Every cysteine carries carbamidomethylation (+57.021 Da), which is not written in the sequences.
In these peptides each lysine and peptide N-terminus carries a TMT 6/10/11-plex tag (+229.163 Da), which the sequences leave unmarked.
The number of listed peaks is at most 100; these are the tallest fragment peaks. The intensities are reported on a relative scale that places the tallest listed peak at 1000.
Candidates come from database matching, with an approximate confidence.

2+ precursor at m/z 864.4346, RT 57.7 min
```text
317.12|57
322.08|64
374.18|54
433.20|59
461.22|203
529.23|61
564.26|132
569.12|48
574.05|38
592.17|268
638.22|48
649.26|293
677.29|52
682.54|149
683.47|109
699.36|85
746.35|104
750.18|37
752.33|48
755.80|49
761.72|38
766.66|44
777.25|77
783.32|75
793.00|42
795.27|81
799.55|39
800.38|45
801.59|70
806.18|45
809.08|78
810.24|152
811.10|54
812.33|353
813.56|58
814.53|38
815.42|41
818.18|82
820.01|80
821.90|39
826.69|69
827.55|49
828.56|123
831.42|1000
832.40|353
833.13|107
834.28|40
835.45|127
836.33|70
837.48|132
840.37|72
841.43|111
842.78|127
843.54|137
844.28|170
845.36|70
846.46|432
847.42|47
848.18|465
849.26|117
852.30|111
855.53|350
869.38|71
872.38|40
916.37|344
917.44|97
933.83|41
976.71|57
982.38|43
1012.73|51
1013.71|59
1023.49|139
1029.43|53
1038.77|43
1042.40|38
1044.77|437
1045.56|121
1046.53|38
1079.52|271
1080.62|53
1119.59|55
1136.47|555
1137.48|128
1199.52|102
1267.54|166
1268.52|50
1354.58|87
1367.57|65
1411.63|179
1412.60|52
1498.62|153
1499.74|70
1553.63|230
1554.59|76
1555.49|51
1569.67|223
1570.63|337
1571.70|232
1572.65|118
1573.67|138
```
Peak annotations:
529.23: y5
699.36: y7
812.33: y8
869.38: y9
982.38: y10
1079.52: y11
1136.47: y12
1267.54: y13
1354.58: y14
1411.63: y15
317.12: b1
374.18: b2
461.22: b3
592.17: b4
649.26: b5
746.35: b6
916.37: b8
1029.43: b9
1199.52: b11
1367.57: b13
1553.63: b15
795.27: y8-17
852.30: y9-17
841.43: b7-18
433.20: a3
564.26: a4
831.42: a7
855.53: p-18^2+
917.44: b8 M+1
1080.62: y11 M+1
1137.48: y12 M+1
1268.52: y13 M+1
1412.60: y15 M+1
1554.59: b15 M+1
ID: SGSMGPIGP(+15.99)P(+15.99)GPAGER
How sure: 75%
Precursor neutral mass: 1726.855 Da

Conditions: Source organism: Mus musculus. The protease used was trypsin. Measured on Orbitrap Fusion Lumos (CID). Fragment m/z values are accurate only to about 0.5.